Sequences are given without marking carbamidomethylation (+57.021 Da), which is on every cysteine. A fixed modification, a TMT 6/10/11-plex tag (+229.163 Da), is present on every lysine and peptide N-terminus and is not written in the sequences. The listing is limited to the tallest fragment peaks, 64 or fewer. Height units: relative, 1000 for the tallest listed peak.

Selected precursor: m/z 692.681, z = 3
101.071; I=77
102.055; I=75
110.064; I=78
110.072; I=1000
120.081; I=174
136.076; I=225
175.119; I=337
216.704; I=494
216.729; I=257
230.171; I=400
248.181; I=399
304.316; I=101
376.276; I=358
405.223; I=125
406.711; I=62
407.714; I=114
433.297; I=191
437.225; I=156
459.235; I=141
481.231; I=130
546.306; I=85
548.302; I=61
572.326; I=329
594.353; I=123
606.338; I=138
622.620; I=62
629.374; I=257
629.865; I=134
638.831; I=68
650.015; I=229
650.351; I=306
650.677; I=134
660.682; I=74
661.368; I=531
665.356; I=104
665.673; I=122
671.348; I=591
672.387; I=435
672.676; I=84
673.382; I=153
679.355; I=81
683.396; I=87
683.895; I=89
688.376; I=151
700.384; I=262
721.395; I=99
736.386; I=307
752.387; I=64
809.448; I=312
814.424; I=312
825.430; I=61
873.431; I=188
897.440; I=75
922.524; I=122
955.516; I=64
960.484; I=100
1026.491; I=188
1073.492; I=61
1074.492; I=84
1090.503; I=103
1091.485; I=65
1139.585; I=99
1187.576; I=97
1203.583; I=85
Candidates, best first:
1. DGGLQNM(ox)ELHGMIM(ox)LR - 65%
2. DGGLQNM(ox)ELHGM(ox)IMLR - 30%
Protein: Coatomer subunit delta (Arcn1, Q66H80)
Position in protein: 289-304
Peak annotations for the leading candidate:
175.12 y1+
679.36 y5+
736.39 y6+
873.43 y7+
437.23 y7++
459.24 b3+
572.33 b4+
700.38 b5+
814.42 b6+
1090.50 b8+
1203.58 b9+
809.45 y7-CH4SO+
405.22 y7-CH4SO++
922.52 y8-CH4SO+
1073.49 b8-NH3+
1139.59 b9-CH4SO+
672.39 a5+
671.35 p-CH4SO+++
101.07 imm. Q
102.06 imm. E
110.07 imm. H
230.17 cleaved tag

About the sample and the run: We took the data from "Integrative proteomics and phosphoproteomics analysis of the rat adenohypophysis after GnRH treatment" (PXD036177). Organism of origin: Rattus norvegicus. Sample details: material: adenohypophysis; multiplexed conditions: negative control and GnRH (gonadorelin) treated. Proteins were digested with trypsin. Instrument: Q Exactive HF, HCD.